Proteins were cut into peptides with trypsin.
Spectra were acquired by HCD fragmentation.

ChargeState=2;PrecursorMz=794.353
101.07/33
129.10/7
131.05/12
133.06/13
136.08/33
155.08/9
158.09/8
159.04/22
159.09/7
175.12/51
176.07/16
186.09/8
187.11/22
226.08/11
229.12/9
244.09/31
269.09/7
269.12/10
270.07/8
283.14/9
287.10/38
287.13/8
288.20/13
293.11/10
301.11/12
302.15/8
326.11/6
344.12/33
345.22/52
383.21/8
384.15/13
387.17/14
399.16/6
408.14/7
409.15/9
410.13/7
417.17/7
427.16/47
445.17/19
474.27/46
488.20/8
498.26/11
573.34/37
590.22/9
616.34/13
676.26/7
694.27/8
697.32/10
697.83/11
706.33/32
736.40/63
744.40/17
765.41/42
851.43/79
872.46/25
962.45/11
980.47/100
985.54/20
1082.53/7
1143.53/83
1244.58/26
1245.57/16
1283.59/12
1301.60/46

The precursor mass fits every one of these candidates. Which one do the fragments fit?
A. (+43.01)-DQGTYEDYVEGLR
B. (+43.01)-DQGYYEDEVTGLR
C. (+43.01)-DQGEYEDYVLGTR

The answer is A. Totals of matched b and y ions: 15 for A, 8 for B and 6 for C.

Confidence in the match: 99%
Ions assigned: 980.47 -> y8, 1143.53 -> y9, 851.43 -> y7, 736.40 -> y6, 345.22 -> y3, 175.12 -> y1, 427.16 -> b4-H2O, 1301.60 -> y11, 474.27 -> y4, 287.10 -> b2, 573.34 -> y5, 136.08 -> immonium Y, 101.07 -> immonium Q, 344.12 -> b3, 706.33 -> y12-H2O^2, 1244.58 -> y10, 159.04 -> b1, 445.17 -> b4, 288.20 -> y2, 1283.59 -> y11-H2O, 131.05 -> a1, 962.45 -> y8-H2O, 269.12 -> int. QGT-H2O, 293.11 -> int. YE, 590.22 -> b5-H2O, 186.09 -> int. QG, 287.13 -> int. QGT, 270.07 -> b2-NH3, 158.09 -> y1-NH3, 408.14 -> int. YED, 417.17 -> a4, 269.09 -> b2-H2O, 326.11 -> b3-H2O